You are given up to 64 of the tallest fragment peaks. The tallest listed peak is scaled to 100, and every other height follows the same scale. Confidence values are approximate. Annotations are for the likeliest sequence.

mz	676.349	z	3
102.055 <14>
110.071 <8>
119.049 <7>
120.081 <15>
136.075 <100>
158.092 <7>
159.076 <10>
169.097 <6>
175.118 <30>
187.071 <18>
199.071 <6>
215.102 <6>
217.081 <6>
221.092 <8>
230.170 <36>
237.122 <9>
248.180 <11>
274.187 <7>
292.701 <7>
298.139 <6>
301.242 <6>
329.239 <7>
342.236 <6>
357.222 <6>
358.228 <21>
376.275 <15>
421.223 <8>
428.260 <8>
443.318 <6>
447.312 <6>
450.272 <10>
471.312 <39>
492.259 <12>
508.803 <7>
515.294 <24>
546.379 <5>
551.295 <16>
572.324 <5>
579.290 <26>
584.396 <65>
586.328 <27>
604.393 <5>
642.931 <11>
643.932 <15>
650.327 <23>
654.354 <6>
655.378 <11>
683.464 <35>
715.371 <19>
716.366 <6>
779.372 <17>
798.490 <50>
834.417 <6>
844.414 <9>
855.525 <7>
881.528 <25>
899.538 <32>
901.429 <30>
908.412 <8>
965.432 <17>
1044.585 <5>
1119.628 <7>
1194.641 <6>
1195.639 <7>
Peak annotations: 102.055 = imm. E, 136.075 = imm. Y, 158.092 = y1-NH3, 159.076 = AS internal, 175.118 = y1, 187.071 = GE internal, 199.071 = DT-H2O internal, 215.102 = VD internal, 217.081 = DT internal, 221.092 = YG internal, 230.170 = tag ion, 274.187 = y2, 357.222 = y3-CH4SO, 358.228 = b1, 421.223 = y3, 428.260 = y4-CH4SO, 443.318 = a2, 471.312 = b2, 492.259 = y4, 515.294 = y5-CH4SO, 579.290 = y5, 584.396 = b3, 586.328 = y6-CH4SO, 650.327 = y6, 683.464 = b4, 715.371 = y7-CH4SO, 779.372 = y7, 798.490 = b5, 844.414 = y8-CH4SO, 881.528 = b6-H2O, 899.538 = b6, 908.412 = y8, 965.432 = y9, 1044.585 = b7-H2O, 1119.628 = b8
Potential peptides:
1. (+229.16)-QLLVDTYGEEASAM(+15.99)VR [firm]
Backbone bonds with an ion: 15 of 15; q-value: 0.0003; Protein match: Triosephosphate isomerase (tpiA, A0A222EU79); Protein positions: 189-204; Observed mass: 2026.025 Da; Order taken from the database: none

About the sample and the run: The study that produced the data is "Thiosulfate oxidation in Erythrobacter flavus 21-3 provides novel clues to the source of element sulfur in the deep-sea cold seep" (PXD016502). The sample is from Qipengyuania flava. Experimental condition: strain: 21-3; genome: CP032228; material: cells; genotype: wild type; medium: 2216E marine broth in artificial seawater. The protein sample was treated with trypsin for digestion. Instrument = Q Exactive Plus; fragmentation = HCD.